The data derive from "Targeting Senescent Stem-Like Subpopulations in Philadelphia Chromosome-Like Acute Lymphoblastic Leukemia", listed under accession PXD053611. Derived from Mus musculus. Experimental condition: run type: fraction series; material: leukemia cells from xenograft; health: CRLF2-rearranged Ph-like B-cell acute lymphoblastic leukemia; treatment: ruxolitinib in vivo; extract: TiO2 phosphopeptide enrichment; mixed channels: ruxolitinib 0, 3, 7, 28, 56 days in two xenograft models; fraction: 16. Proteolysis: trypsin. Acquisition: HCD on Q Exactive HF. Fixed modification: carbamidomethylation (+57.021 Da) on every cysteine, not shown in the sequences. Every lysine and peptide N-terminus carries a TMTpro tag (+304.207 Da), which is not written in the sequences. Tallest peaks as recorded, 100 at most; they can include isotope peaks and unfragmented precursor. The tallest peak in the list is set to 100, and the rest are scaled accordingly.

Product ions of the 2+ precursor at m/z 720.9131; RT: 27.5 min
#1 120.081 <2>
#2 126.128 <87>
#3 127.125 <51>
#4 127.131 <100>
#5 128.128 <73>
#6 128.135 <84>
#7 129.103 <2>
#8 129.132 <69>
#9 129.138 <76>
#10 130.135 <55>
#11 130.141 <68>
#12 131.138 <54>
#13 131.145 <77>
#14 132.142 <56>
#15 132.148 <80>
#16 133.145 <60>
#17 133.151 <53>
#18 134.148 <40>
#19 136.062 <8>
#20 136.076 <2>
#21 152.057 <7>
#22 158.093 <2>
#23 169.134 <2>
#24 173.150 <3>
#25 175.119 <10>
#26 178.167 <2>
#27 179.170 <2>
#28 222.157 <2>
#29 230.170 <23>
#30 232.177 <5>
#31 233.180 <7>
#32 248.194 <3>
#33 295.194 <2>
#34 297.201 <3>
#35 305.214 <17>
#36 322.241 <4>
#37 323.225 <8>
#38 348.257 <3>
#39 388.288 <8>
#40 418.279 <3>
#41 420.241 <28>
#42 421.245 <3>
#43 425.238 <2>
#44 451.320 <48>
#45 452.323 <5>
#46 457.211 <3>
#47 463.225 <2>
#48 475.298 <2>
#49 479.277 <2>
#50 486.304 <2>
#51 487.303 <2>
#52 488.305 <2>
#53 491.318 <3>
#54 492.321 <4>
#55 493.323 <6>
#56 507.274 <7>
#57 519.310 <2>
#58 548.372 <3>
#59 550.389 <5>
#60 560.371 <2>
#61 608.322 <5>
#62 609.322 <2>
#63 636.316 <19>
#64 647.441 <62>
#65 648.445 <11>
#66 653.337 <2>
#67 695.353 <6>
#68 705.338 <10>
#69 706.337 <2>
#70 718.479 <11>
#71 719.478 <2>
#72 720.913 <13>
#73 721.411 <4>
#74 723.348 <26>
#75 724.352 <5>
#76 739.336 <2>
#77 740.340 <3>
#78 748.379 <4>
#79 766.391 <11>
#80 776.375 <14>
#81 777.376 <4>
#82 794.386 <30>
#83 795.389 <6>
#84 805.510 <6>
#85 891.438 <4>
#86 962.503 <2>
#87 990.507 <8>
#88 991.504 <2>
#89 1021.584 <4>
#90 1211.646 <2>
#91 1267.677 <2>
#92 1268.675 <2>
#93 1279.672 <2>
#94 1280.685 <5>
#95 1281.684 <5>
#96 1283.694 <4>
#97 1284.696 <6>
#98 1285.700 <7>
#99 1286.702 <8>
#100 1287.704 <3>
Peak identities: 127.131 [reporter ion], 126.128 [reporter ion], 128.135 [reporter ion], 132.148 [reporter ion], 131.145 [reporter ion], 129.138 [reporter ion], 128.128 [reporter ion], 129.132 [reporter ion], 130.141 [reporter ion], 647.441 [y3], 133.145 [reporter ion], 132.142 [reporter ion], 130.135 [reporter ion], 131.138 [reporter ion], 133.151 [reporter ion], 127.125 [reporter ion], 451.320 [y1], 134.148 [reporter ion], 794.386 [b5], 420.241 [b1], 723.348 [b4], 636.316 [b3], 305.214 [intact tag], 776.375 [b5-H2O], 720.913 [p++], 766.391 [a5], 648.445 [y3 13C], 718.479 [y4], 705.338 [b4-H2O], 990.507 [b7], 507.274 [b2], 795.389 [b5 13C], 695.353 [a4], 805.510 [y5], 452.323 [y1 13C], 724.352 [b4 13C], 608.322 [a3], 550.389 [y2], 721.411 [p++ 13C], 1021.584 [y7], 891.438 [b6], 777.376 [b5-H2O 13C], 421.245 [b1 13C], 719.478 [y4 13C], 991.504 [b7 13C], 609.322 [a3 13C], 706.337 [b4-H2O 13C], 479.277 [a2]
Match: DSESAPVK - firm
Chemical formula: C50[13C]14H107N11[15N]4O21
Monoisotopic mass: 1439.8117 Da
Mass error: -0.0 ppm
Explained intensity: 88%
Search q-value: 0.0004
Residues whose order the peaks leave open: none